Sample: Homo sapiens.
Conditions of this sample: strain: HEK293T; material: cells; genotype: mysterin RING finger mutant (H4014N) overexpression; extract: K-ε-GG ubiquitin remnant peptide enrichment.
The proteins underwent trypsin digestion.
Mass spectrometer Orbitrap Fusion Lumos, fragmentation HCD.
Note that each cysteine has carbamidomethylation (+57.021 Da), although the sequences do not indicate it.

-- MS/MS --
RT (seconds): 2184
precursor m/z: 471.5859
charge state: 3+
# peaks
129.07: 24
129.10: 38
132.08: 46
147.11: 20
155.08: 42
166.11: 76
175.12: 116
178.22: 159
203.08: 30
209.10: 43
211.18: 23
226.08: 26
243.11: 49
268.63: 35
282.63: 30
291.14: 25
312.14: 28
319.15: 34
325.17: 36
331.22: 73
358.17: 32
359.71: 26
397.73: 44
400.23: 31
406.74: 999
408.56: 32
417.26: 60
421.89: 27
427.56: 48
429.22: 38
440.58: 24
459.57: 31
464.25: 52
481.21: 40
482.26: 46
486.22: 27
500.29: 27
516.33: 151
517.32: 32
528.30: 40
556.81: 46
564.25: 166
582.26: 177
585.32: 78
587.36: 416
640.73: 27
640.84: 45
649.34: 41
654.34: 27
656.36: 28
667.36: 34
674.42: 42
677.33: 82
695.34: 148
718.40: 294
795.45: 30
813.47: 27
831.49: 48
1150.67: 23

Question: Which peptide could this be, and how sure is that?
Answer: HAQSGTIMAVK(+114.04)R
ID confidence: very high
Runners-up: none in contention

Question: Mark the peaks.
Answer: 175.12 (y1), 417.26 (y2), 516.33 (y3), 587.36 (y4), 718.40 (y5), 359.71 (y5^2), 831.49 (y6), 209.10 (b2), 481.21 (b5), 582.26 (b6), 695.34 (b7), 400.23 (y2-17), 319.15 (b3-18), 564.25 (b6-18), 282.63 (b6-18^2), 677.33 (b7-18), 203.08 (MA internal)

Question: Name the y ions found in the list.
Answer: y1, y2, y3, y4, y5 and y6.

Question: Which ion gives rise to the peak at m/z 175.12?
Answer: m/z 175.12 represents y1, namely the last residue (R), charge 1+.